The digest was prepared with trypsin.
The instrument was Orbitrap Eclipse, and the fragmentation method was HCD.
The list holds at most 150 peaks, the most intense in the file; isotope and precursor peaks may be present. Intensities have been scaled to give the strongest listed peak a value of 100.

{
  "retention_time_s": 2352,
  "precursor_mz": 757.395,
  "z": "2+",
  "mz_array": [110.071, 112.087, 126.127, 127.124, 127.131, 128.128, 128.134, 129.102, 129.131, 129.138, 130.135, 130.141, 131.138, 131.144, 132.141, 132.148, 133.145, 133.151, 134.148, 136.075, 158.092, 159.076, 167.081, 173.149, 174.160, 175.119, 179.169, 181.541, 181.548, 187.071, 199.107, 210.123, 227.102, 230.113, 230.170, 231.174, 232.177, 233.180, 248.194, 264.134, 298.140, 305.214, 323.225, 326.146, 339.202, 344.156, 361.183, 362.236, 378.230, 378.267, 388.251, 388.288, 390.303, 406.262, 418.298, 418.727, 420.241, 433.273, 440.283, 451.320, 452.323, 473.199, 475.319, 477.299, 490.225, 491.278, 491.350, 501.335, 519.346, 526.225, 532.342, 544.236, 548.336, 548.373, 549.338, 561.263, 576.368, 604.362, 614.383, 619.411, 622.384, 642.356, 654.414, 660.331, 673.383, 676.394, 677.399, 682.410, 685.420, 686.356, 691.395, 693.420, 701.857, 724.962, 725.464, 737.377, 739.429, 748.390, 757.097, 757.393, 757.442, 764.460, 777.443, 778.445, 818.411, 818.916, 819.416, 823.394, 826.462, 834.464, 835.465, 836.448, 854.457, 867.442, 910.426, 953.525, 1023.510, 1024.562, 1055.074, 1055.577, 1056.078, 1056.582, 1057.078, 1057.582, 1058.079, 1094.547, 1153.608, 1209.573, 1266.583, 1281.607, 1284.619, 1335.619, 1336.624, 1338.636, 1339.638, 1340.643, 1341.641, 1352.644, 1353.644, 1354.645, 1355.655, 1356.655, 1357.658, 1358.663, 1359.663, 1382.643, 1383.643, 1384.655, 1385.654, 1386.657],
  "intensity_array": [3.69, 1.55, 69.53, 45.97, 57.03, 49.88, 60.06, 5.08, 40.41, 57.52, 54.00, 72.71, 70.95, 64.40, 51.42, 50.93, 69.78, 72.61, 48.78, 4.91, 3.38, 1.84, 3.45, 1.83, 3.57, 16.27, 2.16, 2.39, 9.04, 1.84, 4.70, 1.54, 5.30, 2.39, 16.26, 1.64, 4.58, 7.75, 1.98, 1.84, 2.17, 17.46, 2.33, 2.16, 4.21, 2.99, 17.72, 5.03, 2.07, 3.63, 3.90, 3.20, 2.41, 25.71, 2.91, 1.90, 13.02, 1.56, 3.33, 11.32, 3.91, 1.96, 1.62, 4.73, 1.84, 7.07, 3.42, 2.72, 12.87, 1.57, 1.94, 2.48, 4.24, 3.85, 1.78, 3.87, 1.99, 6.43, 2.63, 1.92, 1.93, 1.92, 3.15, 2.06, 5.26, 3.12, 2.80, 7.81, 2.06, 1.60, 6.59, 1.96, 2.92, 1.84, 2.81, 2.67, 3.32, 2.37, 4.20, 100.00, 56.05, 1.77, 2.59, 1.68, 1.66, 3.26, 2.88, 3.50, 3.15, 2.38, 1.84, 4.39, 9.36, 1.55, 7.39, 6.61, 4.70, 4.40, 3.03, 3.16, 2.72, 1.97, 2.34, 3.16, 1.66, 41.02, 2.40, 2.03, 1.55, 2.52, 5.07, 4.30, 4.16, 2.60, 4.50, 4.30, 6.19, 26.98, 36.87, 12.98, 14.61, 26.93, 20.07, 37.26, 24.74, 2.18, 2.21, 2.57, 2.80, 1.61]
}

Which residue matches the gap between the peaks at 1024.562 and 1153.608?
Gap of 129.046 observed, consistent with residue mass 129.043 for glutamate (E).

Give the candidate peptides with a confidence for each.
[+304.2071]-DAISYVAEGER - secure

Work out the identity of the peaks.
precursor²⁺ = 757.393, reporter ion = 130.141, reporter ion = 133.151, reporter ion = 131.138, reporter ion = 133.145, reporter ion = 126.127, reporter ion = 131.144, reporter ion = 128.134, reporter ion = 129.138, reporter ion = 127.131, reporter ion = 130.135, reporter ion = 132.141, reporter ion = 132.148, reporter ion = 128.128, reporter ion = 134.148, reporter ion = 127.124, y10 = 1094.547, reporter ion = 129.131, y3 = 361.183, tag ion = 305.214, y1 = 175.119, b1 = 420.241, b5 = 854.457, y8 = 910.426, b2 = 491.278, b6 = 953.525, b4 = 691.395, b3 = 604.362, b4-H2O = 673.383, imm. Y = 136.075, y9 = 1023.510, b7 = 1024.562, b5-H2O = 836.448, y5 = 561.263, y7 = 823.394, y1-NH3 = 158.092, a5 = 826.462, y3-NH3 = 344.156, y5-NH3 = 544.236, b8 = 1153.608, precursor-H2O²⁺ = 748.390, y6 = 660.331, a3 = 576.368, y4-NH3 = 473.199, y4 = 490.225, imm. R-NH3 = 112.087

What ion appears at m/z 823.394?
m/z: 823.394 | Ion: y7 | Description: the last 7 residues (YVAEGER), charge 1+

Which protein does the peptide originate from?
Sodium/hydrogen exchanger 3 (Slc9a3, G3X939), residues 537 to 547.

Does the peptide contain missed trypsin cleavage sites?
No, none.